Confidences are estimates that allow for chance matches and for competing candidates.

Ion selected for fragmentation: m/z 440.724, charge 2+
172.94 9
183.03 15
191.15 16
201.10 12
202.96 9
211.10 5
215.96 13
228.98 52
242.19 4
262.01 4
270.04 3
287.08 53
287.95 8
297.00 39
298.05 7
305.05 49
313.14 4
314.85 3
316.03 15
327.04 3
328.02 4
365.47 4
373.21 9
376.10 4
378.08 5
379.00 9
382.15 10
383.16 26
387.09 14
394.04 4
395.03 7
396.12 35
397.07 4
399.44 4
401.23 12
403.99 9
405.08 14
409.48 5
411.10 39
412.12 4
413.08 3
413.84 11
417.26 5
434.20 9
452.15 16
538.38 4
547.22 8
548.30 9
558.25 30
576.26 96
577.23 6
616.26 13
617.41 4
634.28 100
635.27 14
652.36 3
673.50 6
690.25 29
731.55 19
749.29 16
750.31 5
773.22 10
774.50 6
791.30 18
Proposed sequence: LDSLFNTA
Posterior probability: 99%
Other candidates: n/a
Elemental formula: C39H61N9O14
Matched intensity: 48%
Bonds covered: 6 of 7
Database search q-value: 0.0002
From protein: Glutaredoxin-1 (grx1, O36032)
Observed mass: 879.433 Da
Stretches of unproven order: L1-D2
Explained peaks:
m/z 191.15: y2
m/z 201.10: a2
m/z 211.10: b2-H2O
m/z 228.98: b2
m/z 287.08: y3-H2O
m/z 305.05: y3
m/z 316.03: b3
m/z 411.10: b4-H2O
m/z 412.12: b4-H2O iso1
m/z 452.15: y4
m/z 547.22: y5-H2O
m/z 558.25: b5-H2O
m/z 576.26: b5
m/z 577.23: b5 iso1
m/z 652.36: y6
m/z 690.25: b6
m/z 749.29: y7-H2O
m/z 773.22: b7-H2O
m/z 791.30: b7

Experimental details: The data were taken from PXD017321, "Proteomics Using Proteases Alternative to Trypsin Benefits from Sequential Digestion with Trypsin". Species of origin: Schizosaccharomyces pombe OY26. Recorded with CID fragmentation (instrument: LTQ Orbitrap Elite). Expect fragment mass errors of up to 0.5 m/z.